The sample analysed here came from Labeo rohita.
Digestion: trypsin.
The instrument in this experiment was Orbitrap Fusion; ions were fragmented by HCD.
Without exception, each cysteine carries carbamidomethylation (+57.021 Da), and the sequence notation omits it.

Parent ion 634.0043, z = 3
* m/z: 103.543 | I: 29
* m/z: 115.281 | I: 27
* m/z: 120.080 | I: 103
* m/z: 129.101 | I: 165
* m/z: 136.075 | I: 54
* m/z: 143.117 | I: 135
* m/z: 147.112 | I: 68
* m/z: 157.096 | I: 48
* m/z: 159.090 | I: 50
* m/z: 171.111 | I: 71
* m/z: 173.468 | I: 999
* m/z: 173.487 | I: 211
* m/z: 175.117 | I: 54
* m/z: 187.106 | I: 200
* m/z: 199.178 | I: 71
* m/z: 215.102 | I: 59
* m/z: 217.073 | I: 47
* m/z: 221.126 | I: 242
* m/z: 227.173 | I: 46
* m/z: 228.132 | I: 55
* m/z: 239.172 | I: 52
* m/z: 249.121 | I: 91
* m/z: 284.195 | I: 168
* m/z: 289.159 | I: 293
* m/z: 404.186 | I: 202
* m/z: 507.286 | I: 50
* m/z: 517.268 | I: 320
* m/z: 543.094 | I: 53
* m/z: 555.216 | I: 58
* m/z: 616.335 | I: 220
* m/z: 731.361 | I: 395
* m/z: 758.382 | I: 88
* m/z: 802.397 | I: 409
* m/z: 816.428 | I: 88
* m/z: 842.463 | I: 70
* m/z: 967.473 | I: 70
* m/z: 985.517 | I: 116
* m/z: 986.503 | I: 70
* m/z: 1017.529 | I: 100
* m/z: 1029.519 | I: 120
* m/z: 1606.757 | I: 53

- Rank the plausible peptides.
  VAIICGSGLGGLADVLDNR, confident

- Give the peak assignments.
  - a2, 143.117
- b2, 171.111
- y1, 175.117
- int(DV-CO), 187.106
- int(II-CO), 199.178
- int(DV), 215.102
- int(II), 227.173
- int(GLG), 228.132
- b3, 284.195
- y2, 289.159
- y3, 404.186
- y4, 517.268
- y5, 616.335
- y6, 731.361
- b8, 758.382
- y7, 802.397
- y10, 1029.519

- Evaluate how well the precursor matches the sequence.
  Calculated m/z: 634.0034; error: +1.4 ppm.

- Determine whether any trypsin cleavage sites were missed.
  There are none.

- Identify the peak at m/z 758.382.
  The ion b8 gives the peak at m/z 758.382; it corresponds to the first 8 residues (VAIICGSG), charge 1+.